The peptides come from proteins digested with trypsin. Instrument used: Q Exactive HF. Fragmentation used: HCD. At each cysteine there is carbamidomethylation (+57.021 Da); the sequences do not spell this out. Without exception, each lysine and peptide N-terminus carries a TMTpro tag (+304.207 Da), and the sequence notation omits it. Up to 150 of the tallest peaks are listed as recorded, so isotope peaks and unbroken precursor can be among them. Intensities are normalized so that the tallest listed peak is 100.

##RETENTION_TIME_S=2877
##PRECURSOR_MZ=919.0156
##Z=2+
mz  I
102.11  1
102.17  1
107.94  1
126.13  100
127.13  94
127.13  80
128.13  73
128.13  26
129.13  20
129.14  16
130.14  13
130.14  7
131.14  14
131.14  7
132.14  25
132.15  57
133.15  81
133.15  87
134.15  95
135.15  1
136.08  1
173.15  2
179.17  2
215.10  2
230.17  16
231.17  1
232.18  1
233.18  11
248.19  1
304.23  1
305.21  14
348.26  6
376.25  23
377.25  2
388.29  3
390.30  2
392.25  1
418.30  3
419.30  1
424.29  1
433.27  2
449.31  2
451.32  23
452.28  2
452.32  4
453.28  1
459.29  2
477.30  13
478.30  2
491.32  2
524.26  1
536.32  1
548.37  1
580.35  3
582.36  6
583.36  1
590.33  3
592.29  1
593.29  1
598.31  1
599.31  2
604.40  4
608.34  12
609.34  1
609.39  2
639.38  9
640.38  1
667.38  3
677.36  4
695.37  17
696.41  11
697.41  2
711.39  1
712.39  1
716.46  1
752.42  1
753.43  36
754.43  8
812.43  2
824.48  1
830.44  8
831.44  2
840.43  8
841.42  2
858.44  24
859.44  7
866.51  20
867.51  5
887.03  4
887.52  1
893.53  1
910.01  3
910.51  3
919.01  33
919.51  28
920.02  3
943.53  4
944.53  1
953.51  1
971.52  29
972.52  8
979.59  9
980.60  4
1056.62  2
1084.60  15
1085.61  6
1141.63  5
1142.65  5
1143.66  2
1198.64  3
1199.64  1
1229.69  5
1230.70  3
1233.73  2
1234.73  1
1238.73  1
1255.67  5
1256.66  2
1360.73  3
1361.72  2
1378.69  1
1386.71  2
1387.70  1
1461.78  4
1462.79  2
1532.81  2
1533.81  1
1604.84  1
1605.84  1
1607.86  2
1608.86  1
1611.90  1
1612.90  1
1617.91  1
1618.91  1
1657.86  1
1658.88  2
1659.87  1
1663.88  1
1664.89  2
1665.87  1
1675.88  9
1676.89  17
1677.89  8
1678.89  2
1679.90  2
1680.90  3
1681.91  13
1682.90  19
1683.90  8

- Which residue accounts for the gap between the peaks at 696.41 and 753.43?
  Spacing 57.02 -> glycine (G), residue mass 57.02.

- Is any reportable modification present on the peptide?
  No, none to report.

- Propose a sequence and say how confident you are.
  {"ATMSYLLGGGMK": "high"}

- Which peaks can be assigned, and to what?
  451.32 = y1+ | 582.36 = y2+ | 639.38 = y3+ | 696.41 = y4+ | 753.43 = y5+ | 866.51 = y6+ | 979.59 = y7+ | 1142.65 = y8+ | 1229.69 = y9+ | 1360.73 = y10+ | 1461.78 = y11+ | 376.25 = b1+ | 477.30 = b2+ | 608.34 = b3+ | 695.37 = b4+ | 858.44 = b5+ | 971.52 = b6+ | 1084.60 = b7+ | 1141.63 = b8+ | 1198.64 = b9+ | 1255.67 = b10+ | 1386.71 = b11+ | 459.29 = b2-H2O+ | 590.33 = b3-H2O+ | 677.36 = b4-H2O+ | 840.43 = b5-H2O+ | 953.51 = b6-H2O+ | 348.26 = a1+ | 449.31 = a2+ | 580.35 = a3+ | 667.38 = a4+ | 830.44 = a5+ | 943.53 = a6+ | 910.01 = precursor-H2O++ | 919.01 = precursor++ | 136.08 = immonium Y | 305.21 = cleaved tag | 126.13 = tag reporter | 127.13 = tag reporter | 127.13 = tag reporter | 128.13 = tag reporter | 128.13 = tag reporter | 129.13 = tag reporter | 129.14 = tag reporter | 130.14 = tag reporter | 130.14 = tag reporter | 131.14 = tag reporter | 131.14 = tag reporter | 132.14 = tag reporter | 132.15 = tag reporter | 133.15 = tag reporter | 133.15 = tag reporter | 134.15 = tag reporter | 135.15 = tag reporter | 377.25 = b1+ M+1 | 452.32 = y1+ M+1 | 478.30 = b2+ M+1 | 583.36 = y2+ M+1 | 609.34 = b3+ M+1 | 640.38 = y3+ M+1 | 697.41 = y4+ M+1 | 754.43 = y5+ M+1 | 831.44 = a5+ M+1 | 841.42 = b5-H2O+ M+1 | 859.44 = b5+ M+1 | 867.51 = y6+ M+1 | 910.51 = precursor-H2O++ M+1 | 919.51 = precursor++ M+1 | 920.02 = precursor++ M+2 | 944.53 = a6+ M+1 | 972.52 = b6+ M+1 | 980.60 = y7+ M+1 | 1085.61 = b7+ M+1 | 1143.66 = y8+ M+1 | 1199.64 = b9+ M+1 | 1230.70 = y9+ M+1 | 1462.79 = y11+ M+1

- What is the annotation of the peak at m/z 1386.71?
  m/z 1386.71 = b11+; the first 11 residues (ATMSYLLGGGM), charge 1+.

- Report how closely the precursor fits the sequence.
  Theoretical m/z 919.0140; mass error +1.7 ppm.